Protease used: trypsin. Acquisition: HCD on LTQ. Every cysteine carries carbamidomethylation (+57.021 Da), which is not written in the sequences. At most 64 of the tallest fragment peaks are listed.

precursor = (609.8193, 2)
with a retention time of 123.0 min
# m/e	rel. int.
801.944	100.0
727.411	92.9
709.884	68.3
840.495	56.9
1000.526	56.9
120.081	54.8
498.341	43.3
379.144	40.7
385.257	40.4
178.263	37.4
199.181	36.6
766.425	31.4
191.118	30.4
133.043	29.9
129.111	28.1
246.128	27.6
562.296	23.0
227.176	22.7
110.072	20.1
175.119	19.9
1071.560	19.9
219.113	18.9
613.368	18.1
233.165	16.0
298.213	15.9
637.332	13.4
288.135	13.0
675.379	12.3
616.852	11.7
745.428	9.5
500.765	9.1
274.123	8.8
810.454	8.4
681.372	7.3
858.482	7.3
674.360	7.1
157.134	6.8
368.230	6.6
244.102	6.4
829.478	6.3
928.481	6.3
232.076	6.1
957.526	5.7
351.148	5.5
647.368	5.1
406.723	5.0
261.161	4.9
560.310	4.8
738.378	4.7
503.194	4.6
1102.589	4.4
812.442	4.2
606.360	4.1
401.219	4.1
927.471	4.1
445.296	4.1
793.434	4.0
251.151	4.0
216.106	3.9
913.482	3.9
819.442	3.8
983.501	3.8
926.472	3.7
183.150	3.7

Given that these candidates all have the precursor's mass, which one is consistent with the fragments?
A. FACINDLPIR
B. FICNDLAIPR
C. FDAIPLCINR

Result: A, FACINDLPIR. Matched b and y fragment ions: 11 for A, 4 for B and 2 for C.

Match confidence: near certain, 99%
Peak labels:
- immonium F, 120.081
- immonium C(cam), 133.043
- y1, 175.119
- a2, 191.118
- b2, 219.113
- internal AC, 232.076
- internal CI-CO, 246.128
- internal CI, 274.123
- a3, 351.148
- y3-NH3, 368.230
- b3, 379.144
- y3, 385.257
- y4, 498.341
- y8++, 500.765
- internal CIND, 503.194
- y5, 613.368
- y6, 727.411
- y7, 840.495
- y8-NH3, 983.501
- y8, 1000.526
- y9, 1071.560